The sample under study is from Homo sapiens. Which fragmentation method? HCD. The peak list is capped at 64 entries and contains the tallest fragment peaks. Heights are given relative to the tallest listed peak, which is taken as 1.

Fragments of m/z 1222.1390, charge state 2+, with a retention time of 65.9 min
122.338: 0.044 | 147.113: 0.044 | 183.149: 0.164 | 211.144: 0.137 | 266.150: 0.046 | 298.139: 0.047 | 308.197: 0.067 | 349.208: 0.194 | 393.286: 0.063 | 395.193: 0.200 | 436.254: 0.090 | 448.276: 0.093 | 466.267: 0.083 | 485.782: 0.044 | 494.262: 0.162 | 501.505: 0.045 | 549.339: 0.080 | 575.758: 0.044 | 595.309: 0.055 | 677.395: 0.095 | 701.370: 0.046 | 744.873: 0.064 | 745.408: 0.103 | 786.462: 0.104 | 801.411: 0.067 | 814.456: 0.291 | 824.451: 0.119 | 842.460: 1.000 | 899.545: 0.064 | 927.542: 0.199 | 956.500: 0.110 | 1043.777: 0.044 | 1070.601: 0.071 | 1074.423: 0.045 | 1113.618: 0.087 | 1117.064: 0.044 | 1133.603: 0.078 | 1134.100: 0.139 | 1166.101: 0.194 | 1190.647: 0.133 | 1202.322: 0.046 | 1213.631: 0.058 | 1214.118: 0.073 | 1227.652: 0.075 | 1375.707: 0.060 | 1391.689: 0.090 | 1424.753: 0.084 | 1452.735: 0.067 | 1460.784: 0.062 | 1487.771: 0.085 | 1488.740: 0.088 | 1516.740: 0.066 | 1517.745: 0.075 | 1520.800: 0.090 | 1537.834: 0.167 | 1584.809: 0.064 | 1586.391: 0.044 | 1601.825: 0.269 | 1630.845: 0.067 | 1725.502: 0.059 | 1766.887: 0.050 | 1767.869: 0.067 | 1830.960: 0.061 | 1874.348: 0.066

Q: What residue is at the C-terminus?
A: K = lysine.

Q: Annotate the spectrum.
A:
147.113,y1
183.149,a2
211.144,b2
266.150,int PPA
298.139,int PAE
308.197,b3
349.208,y3
395.193,int PPAE
436.254,int PPIQ
448.276,y4
494.262,int PPAEV
549.339,b5
595.309,int PPAEVT
677.395,b6
701.370,int PPIQQH
745.408,y7
786.462,a7
801.411,b13^2+
814.456,b7
824.451,y8-H2O
842.460,y8
899.545,a8
927.542,b8
956.500,y9
1113.618,b9
1117.064,y19^2+
1213.631,precursor-NH3^2+
1227.652,b10
1487.771,b12
1516.740,y13
1517.745,y13 iso1
1537.834,b13-CH4SO
1584.809,b13-NH3
1601.825,b13
1766.887,y15

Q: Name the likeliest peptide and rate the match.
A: LPPIQQHIWNM[Oxidation]LNPPAEVTTK
Conf.: high, 99%

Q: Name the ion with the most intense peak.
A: The ion y8 accounts for m/z 842.460: the last 8 residues (PPAEVTTK), charge 1+.

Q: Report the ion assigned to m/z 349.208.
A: m/z 349.208 = y3; the last 3 residues (TTK), charge 1+.